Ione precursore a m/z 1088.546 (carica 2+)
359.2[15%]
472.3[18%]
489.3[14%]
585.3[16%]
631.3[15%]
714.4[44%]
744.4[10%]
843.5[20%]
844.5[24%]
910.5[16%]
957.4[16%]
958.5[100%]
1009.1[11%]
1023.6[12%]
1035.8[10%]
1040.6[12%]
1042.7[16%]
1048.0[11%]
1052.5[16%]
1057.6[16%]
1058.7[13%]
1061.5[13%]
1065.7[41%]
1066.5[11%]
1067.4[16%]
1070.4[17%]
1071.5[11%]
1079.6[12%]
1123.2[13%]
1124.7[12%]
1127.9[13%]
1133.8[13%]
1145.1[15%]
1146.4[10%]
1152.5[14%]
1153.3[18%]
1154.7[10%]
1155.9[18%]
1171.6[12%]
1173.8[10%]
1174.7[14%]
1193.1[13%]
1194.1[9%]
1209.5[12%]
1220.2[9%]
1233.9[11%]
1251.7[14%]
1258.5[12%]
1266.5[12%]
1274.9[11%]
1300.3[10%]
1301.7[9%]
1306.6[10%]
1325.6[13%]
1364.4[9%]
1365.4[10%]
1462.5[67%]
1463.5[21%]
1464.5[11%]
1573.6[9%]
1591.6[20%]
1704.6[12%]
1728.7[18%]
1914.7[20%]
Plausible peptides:
  [TMT6plex]-ELIEPVLTC[Nethylmaleimide]FNDADSR	0.99
Modifications: a TMT 6/10/11-plex tag on the N-terminus and N-ethylmaleimide on C9
Theoretical neutral mass: 2175.0721 Da
Share of listed intensity explained: 35%
Bond coverage: 10 of 15
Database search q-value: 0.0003
Organism: Mus musculus
Measured neutral mass: 2175.077 Da
Residues whose order the peaks leave open: C9-D12, A13-D14, S15-R16
Fragment assignments: y12 1462.5, b4 714.4, y12 isotope 1463.5, b14 1914.7, y13 1591.6, b2 472.3, b12 1728.7, y9 1153.3, b3 585.3, y8 1052.5, b6 910.5, b1 359.2, b8 1124.7, y14 1704.6, b7 1023.6, y10 1266.5, precursor-H2O^2 1079.6, y11 1365.4, y13-H2O 1573.6

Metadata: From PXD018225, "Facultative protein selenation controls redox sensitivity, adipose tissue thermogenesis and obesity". organism=Mus musculus. The protease used was trypsin. These are CID spectra acquired on LTQ Orbitrap Velos. MS2 resolution: low (0.5 m/z tolerance).